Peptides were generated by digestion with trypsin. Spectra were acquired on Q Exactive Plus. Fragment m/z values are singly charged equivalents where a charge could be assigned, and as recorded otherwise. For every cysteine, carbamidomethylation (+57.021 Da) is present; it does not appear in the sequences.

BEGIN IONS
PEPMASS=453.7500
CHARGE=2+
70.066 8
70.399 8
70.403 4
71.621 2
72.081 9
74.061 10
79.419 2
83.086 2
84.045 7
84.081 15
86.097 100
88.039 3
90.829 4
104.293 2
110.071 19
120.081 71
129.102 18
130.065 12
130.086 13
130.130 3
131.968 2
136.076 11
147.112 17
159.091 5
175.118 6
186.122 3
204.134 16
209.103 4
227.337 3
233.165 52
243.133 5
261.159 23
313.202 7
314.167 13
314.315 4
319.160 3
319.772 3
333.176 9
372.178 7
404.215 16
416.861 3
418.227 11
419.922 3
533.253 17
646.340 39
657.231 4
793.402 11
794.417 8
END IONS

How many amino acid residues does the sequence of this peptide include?
8 residues in total.

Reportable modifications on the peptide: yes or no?
No modification to report.

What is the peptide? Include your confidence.
LFIEAEGK (confident)

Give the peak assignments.
ion	m/z
y1+	147.112
y2+	204.134
y3+	333.176
y4+	404.215
y5+	533.253
y6+	646.340
y7+	793.402
b2+	261.159
y1-H2O+	129.102
y1-NH3+	130.086
y2-H2O+	186.122
a2+	233.165
int IE	243.133
imm. E-H2O	84.045
imm. K-NH3	84.081
imm. L/I	86.097
imm. F	120.081

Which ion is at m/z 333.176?
The peak at m/z 333.176 comes from y3+, that is, the last 3 residues (EGK), charge 1+.

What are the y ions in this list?
y1, y2, y3, y4, y5, y6 and y7.

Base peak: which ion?
That's imm. L/I at m/z 86.097, in other words the immonium ion of leucine or isoleucine.

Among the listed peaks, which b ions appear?
b2.